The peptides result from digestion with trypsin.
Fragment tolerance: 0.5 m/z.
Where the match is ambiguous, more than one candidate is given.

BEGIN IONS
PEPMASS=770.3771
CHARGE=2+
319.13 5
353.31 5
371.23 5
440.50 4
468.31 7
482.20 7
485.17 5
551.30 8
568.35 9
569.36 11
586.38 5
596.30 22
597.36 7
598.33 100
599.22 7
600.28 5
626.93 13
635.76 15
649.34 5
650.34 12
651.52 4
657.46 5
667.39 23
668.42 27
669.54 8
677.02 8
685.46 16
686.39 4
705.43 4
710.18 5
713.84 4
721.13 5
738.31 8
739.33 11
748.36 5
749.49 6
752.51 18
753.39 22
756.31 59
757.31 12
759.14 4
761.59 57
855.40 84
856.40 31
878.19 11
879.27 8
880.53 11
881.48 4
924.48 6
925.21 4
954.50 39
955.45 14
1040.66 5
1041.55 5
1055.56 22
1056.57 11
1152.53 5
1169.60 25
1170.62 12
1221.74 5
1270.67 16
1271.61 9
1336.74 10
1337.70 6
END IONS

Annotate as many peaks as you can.
y(3) at 319.13, y(4) at 482.20, y(5) at 596.30, y(6) at 756.31, y(7) at 855.40, y(8) at 954.50, y(9) at 1055.56, y(10) at 1169.60, y(11) at 1270.67, y(11) 2+ at 635.76, y(13) 2+ at 713.84, b(4) at 371.23, b(6) at 586.38, b(7) at 685.46, b(11) at 1221.74, b(12) at 1336.74, y(6)-H2O at 738.31, y(6)-NH3 at 739.33, y(10)-NH3 at 1152.53, y(11)-H2O 2+ at 626.93, b(4)-H2O at 353.31, b(5)-NH3 at 468.31, b(6)-H2O at 568.35, b(6)-NH3 at 569.36, b(7)-H2O at 667.39, b(7)-NH3 at 668.42, b(10)-H2O at 1040.66, a(7) at 657.46, prec-H2O 2+ at 761.59, y(5) isotope at 597.36, b(7)-NH3 isotope at 669.54, b(7) isotope at 686.39, y(6) isotope at 757.31, y(7) isotope at 856.40, y(8) isotope at 955.45, y(9) isotope at 1056.57, y(10) isotope at 1170.62, y(11) isotope at 1271.61, b(12) isotope at 1337.70

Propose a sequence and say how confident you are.
LGVTNTVVC[Carbamidomethyl]NYDGK (99%)

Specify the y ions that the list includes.
y3, y4, y5, y6, y7, y8, y9, y10, y11 and y13.

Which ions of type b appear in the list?
b4, b6, b7, b11 and b12.

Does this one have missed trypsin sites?
None present.

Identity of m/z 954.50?
m/z 954.50 is assigned as y(8), that is, the last 8 residues (VVCNYDGK), charge 1+.